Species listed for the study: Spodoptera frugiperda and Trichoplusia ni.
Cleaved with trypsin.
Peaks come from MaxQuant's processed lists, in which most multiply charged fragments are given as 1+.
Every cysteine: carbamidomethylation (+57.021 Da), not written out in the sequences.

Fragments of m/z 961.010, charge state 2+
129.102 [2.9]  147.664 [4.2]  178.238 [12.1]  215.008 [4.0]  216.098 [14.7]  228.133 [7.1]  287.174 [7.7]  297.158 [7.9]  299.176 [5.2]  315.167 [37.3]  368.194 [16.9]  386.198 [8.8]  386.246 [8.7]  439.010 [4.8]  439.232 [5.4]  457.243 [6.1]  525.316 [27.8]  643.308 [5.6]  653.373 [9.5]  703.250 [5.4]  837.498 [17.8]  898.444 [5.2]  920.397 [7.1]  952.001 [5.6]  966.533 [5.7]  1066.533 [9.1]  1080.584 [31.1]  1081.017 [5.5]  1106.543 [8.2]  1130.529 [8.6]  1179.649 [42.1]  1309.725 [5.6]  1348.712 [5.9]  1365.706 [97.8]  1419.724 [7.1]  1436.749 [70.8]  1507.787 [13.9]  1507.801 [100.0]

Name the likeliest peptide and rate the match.
VSAGVAAGEVNEALQHQIK (0.99)

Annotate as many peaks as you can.
129.102 [y1-H2O]; 216.098 [int SAG]; 228.133 [int AGV]; 287.174 [a4]; 297.158 [b4-H2O]; 315.167 [b4]; 525.316 [y4]; 653.373 [y5]; 837.498 [y7]; 952.001 [precursor-H2O(2+)]; 966.533 [y8]; 1080.584 [y9]; 1179.649 [y10]; 1365.706 [y12]; 1419.724 [y13-NH3]; 1436.749 [y13]; 1507.787 [y14]